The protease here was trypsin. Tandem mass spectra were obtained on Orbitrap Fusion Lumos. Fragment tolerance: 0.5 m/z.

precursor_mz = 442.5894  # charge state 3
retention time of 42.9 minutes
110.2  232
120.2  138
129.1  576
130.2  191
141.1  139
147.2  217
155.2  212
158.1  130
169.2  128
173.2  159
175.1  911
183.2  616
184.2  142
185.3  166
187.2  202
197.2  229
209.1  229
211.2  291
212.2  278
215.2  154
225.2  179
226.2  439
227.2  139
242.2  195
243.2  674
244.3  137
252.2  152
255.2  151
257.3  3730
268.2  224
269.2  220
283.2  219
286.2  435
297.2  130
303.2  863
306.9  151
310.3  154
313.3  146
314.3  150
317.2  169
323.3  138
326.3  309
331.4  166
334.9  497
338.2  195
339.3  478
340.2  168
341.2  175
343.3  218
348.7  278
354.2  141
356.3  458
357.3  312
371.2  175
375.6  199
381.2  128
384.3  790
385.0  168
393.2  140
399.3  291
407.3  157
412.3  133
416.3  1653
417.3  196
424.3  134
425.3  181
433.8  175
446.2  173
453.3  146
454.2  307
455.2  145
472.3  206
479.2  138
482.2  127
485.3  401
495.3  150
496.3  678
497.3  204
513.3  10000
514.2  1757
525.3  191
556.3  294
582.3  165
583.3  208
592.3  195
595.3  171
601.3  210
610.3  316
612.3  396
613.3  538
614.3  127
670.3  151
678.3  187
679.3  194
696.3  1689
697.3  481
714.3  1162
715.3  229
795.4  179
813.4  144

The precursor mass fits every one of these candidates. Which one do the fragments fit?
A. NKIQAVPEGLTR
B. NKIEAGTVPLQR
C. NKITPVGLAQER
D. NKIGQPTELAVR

B
b and y ions matched: 6 for A, 16 for B, 6 for C and 6 for D.

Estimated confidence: 99%
Interpreted peaks: 175.1 (y1), 226.2 (b2-NH3), 257.3 (y4++), 286.2 (y2-NH3), 303.2 (y2), 356.3 (b3), 416.3 (y3), 417.3 (y3 iso1), 485.3 (b4), 496.3 (y4-NH3), 497.3 (y4-NH3 iso1), 513.3 (y4), 514.2 (y4 iso1), 556.3 (b5), 612.3 (y5), 613.3 (b6), 614.3 (b6 iso1), 714.3 (b7), 715.3 (b7 iso1)